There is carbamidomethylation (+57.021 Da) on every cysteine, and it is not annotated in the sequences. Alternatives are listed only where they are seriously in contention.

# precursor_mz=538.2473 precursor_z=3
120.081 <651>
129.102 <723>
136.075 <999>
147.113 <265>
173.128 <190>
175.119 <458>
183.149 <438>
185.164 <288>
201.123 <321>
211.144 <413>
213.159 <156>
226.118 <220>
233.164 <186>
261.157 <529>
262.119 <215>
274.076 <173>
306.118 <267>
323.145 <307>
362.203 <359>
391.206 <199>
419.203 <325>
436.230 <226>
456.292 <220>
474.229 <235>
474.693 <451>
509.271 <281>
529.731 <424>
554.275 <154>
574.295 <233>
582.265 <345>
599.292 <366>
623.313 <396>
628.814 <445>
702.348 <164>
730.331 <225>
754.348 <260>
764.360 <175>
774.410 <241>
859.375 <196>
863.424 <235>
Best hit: QGHIYMEMNFTNK
Reliability: 0.99
Alternatives: none
Mods: none | Molecular formula: C70H105N19O21S2 | Precursor error: +1.7 ppm | Cleavages seen: 10 of 12 | Taxon: Mus musculus | Precursor neutral mass: 1611.720 Da | Order not shown by the fragments: Q1-H3
What each peak is: 120.081 = imm(F); 129.102 = y_1-H2O; 136.075 = imm(Y); 147.113 = y_1; 261.157 = y_2; 262.119 = int NF; 306.118 = b_3-NH3; 323.145 = b_3; 362.203 = y_3; 419.203 = b_4-NH3; 436.230 = b_4; 509.271 = y_4; 582.265 = b_5-NH3; 599.292 = b_5; 623.313 = y_5; 730.331 = b_6; 754.348 = y_6; 859.375 = b_7

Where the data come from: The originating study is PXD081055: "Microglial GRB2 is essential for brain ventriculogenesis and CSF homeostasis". Sample: Mus musculus. Recorded for this sample: material: whole brain; genotype: wild type (Grb2 fl/fl control). The protease used was trypsin. The spectra come from Q Exactive Plus, and fragmentation was by HCD.